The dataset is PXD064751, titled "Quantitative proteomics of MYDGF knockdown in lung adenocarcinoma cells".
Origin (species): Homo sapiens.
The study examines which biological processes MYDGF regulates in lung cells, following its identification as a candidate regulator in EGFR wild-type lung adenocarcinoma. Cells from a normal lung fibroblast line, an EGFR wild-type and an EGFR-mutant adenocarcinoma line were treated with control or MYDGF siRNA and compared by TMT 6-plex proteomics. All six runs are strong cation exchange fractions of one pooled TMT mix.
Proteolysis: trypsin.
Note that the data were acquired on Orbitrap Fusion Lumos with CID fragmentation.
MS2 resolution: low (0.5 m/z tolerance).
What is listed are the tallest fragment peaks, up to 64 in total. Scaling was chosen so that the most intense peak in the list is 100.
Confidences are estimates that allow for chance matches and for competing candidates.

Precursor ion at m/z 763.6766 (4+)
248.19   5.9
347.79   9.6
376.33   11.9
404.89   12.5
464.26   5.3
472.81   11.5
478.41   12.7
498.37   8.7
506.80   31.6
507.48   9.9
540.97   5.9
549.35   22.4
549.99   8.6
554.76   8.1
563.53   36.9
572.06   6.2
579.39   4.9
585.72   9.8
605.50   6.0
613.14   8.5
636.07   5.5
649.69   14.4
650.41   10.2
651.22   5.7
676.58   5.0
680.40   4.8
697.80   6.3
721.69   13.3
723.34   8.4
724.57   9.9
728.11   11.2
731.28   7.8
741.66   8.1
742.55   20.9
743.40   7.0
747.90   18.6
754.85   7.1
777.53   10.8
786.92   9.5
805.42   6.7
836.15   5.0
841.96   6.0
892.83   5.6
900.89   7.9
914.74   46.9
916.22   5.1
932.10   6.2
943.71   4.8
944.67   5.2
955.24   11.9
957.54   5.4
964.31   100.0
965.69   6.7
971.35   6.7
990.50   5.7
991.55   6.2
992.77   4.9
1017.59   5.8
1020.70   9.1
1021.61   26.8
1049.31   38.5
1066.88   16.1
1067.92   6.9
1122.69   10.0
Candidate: [+229.1629]-VIHDNFGIVEGLM[+15.9949]T[-18.0106]TVHAITATQK[+229.1629] (0.40); or [+229.1629]-VIHDNFGIVEGLM[+15.9949]TT[-18.0106]VHAITATQK[+229.1629] (0.15); or [+229.1629]-VIHDNFGIVEGLM[+15.9949]TTVHAIT[-18.0106]ATQK[+229.1629] (0.15); or [+229.1629]-VIHDNFGIVE[-18.0106]GLM[+15.9949]TTVHAITATQK[+229.1629] (0.10)
Protein's organism: Homo sapiens
Observed mass: 3050.677 Da
Peak annotations (best match): 376.33 [y1], 605.50 [y3], 777.53 [y5], 549.99 [y8^2], 914.74 [y15^2], 964.31 [y16^2], 1020.70 [y17^2], 1049.31 [y18^2], 1122.69 [y19^2], 579.39 [b3], 347.79 [b4^2], 404.89 [b5^2], 478.41 [b6^2], 506.80 [b7^2], 563.53 [b8^2], 613.14 [b9^2], 836.15 [b13^2], 721.69 [b18^3], 943.71 [y7-H2O], 944.67 [y7-NH3], 786.92 [y20^3 or b20-H2O^3]